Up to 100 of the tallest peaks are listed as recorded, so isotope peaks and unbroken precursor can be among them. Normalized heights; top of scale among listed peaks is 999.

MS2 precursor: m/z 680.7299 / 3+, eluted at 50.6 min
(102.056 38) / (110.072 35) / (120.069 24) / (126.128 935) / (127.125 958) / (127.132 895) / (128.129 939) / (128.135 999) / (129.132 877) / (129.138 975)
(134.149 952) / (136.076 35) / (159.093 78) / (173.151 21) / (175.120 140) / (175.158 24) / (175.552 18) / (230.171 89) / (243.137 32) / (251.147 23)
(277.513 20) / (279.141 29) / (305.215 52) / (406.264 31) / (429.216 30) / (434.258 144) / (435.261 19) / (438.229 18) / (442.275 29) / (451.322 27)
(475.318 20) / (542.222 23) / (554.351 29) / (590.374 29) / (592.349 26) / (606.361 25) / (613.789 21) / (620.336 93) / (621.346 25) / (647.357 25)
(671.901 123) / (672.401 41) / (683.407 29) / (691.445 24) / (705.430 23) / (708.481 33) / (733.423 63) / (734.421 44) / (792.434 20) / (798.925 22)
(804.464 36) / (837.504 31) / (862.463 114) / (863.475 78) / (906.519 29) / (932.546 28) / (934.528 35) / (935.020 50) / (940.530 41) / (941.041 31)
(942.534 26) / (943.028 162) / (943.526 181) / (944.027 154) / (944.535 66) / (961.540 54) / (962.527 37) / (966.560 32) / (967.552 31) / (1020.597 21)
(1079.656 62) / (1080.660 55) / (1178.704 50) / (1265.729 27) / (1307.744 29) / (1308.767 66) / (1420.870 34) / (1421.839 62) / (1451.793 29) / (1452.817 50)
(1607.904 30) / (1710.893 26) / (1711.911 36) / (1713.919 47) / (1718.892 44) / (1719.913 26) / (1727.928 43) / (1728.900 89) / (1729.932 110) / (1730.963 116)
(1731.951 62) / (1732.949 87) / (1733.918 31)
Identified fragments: 102.06 = imm. E, 126.13 = reporter, 127.13 = reporter, 127.13 = reporter, 128.13 = reporter, 128.14 = reporter, 129.13 = reporter, 129.14 = reporter, 134.15 = reporter, 159.09 = imm. W, 175.12 = y1+, 305.22 = cleaved tag, 406.26 = a1+, 429.22 = int WLE, 434.26 = b1+, 435.26 = b1+ isotope, 592.35 = a2+, 620.34 = b2+, 691.45 = y3-NH3+, 705.43 = a3+, 708.48 = y3+, 733.42 = b3+, 734.42 = b3+ isotope, 837.50 = y4+, 862.46 = b4+, 961.54 = b5+, 966.56 = y5+, 1079.66 = y6+, 1080.66 = y6+ isotope, 1178.70 = y7+, 1307.74 = y8+
Matches:
1. [TMTpro]-EWLEVLEETK[TMTpro]R, probability 0.99
Mods: a TMTpro tag on the N-terminus and a TMTpro tag on K10; Formula: C80[13C]14H152N18[15N]4O27; Calculated mass: 2039.1548 Da; Precursor error: +6.4 ppm; Matched intensity: 75%; Backbone bonds with an ion: 9 of 10; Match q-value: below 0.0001; Organism: Mus musculus; Order not shown by the fragments: T9-K10

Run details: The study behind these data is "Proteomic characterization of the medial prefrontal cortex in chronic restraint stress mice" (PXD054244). Sample: Mus musculus. Experimental condition: material: medial prefrontal cortex. The proteins underwent trypsin digestion. The instrument used was Orbitrap Fusion Lumos.